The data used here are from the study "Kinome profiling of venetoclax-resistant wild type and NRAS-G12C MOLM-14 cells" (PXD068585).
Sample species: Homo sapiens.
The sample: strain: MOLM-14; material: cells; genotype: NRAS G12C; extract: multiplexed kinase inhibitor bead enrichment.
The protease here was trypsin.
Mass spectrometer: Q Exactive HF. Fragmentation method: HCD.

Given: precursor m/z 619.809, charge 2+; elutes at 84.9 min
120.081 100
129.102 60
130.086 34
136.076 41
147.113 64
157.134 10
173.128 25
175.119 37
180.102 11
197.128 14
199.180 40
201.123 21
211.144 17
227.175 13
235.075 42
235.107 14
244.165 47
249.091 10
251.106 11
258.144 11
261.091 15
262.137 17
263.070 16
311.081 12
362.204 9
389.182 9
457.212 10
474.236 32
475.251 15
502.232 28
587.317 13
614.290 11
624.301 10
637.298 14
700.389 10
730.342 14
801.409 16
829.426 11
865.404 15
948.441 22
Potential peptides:
- LLM(+15.99)DLDISM(+15.99)R, probability 90%
Modifications: oxidation on M3 and oxidation on M9; Calculated monoisotopic mass: 1237.6046 Da; Intensity explained: 17%; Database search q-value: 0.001; Source protein: Dual specificity mitogen-activated protein kinase kinase 6 (MAP2K6, P52564); Residues: 96-105; Residues whose order the peaks leave open: D4-L5, D6-M9
Peaks accounted for:
y1	175.119
a2	199.180
b2	227.175
y5	637.298
y7-CH4SO	801.409
y7	865.404
y8-CH4SO	948.441